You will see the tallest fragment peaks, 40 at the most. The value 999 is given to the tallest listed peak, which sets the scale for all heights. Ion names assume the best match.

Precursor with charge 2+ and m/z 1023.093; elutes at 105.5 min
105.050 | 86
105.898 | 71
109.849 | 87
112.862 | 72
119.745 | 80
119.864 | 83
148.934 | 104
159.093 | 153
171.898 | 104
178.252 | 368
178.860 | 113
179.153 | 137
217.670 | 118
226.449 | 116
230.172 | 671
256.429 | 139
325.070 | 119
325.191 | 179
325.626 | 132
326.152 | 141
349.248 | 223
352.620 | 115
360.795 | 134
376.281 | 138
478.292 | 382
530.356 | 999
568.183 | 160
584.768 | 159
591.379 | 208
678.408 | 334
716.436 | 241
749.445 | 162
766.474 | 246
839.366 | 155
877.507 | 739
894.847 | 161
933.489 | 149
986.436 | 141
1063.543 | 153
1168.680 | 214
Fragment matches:
376.281	y1
530.356	y3
716.436	y4
1168.680	y8
478.292	b2
591.379	b3
678.408	b4
749.445	b5
877.507	b6
349.248	a1
325.191	internal PLN
159.093	imm(W)
230.172	tag ion
Leading candidate: [+229.1629]-FTLSAQPLNQWPGK[+229.1629]
Est. probability: 99%
Chemical formula: C90[13C]8H151N21[15N]2O24; Calculated mass: 2044.1511 Da; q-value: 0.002; Protein match: Putative zinc-finger domain-containing protein (Dhaf_3163, B8G1D3); Location: 352-365; Precursor neutral mass: 2044.171 Da; Residues the ladder does not order: F1-T2, P7-Q10, P12-G13

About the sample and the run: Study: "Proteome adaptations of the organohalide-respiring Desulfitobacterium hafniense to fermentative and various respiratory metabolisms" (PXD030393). Sample organism: Desulfitobacterium hafniense DCB-2. The sample: strain: DCB-2; material: cells; extract: OFF-Gel peptide fraction; fraction: 12. The digest was prepared with trypsin. Tandem mass spectra were obtained on Orbitrap Fusion Lumos by means of HCD fragmentation.